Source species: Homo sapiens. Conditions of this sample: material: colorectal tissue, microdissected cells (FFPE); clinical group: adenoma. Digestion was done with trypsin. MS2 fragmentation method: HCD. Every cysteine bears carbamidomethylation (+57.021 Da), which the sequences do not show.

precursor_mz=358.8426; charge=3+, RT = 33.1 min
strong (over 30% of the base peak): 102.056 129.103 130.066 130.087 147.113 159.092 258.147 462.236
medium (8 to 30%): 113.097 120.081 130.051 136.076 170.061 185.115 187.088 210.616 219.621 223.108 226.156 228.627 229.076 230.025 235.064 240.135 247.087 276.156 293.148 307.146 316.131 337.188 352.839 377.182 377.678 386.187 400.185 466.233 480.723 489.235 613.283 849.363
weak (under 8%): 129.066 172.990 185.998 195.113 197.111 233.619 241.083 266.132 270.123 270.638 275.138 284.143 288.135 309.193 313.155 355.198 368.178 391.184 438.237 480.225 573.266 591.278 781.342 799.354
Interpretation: PKEEEWEK [very strong, 99%]
PTMs: none | Chemical formula: C48H71N11O17 | Intensity explained: 58% | Order taken from the database: none
Marked peaks: immonium E = 102.056, y1-H2O = 129.103, y1-NH3 = 130.087, y1 = 147.113, immonium W = 159.092, y3-NH3++ = 223.108, b2 = 226.156, b4-H2O++ = 233.619, y2-H2O = 258.147, y2 = 276.156, internal EW-CO = 288.135, b5++ = 307.146, internal EW = 316.131, b3-H2O = 337.188, p-H2O+++ = 352.839, b3 = 355.198, b6-H2O++ = 391.184, b6++ = 400.185, y3 = 462.236, b4-H2O = 466.233, y7-H2O++ = 480.225, y7-NH3++ = 480.723, y7++ = 489.235, y4-H2O = 573.266, y4 = 591.278, b5 = 613.283, y6 = 849.363